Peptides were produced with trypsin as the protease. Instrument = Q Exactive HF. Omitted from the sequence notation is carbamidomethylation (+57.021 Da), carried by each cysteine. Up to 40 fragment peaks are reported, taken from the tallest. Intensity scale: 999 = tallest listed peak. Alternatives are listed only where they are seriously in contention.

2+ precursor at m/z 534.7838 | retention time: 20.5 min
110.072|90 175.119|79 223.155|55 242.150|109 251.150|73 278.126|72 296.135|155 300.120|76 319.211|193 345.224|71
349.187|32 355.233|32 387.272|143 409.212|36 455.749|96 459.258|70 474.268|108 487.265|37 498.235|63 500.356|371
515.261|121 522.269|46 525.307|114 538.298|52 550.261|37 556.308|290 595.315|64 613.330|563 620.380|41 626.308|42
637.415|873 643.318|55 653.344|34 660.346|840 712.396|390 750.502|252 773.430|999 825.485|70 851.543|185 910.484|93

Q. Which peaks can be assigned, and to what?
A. 175.119 [y1 +R], 345.224 [y3 +GL], 474.268 [y4 +E], 660.346 [y5 +W], 773.430 [y6 +L], 910.484 [y7 +H], 455.749 [y7²⁺], 296.135 [b3 +SAH], 643.318 [y5-NH3], 278.126 [b3-H2O], 110.072 [imm(H)]

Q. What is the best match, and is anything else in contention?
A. SAHLWEGLR (99%)

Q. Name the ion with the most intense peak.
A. It is y6 at m/z 773.430: the last 6 residues (LWEGLR), charge 1+.

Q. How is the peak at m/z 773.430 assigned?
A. The peak at m/z 773.430 is assigned to y6, which represents the last 6 residues (LWEGLR), charge 1+.

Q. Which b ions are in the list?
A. b3.

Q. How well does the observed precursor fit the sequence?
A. Against the calculated m/z of 534.7829, the error is +1.7 ppm.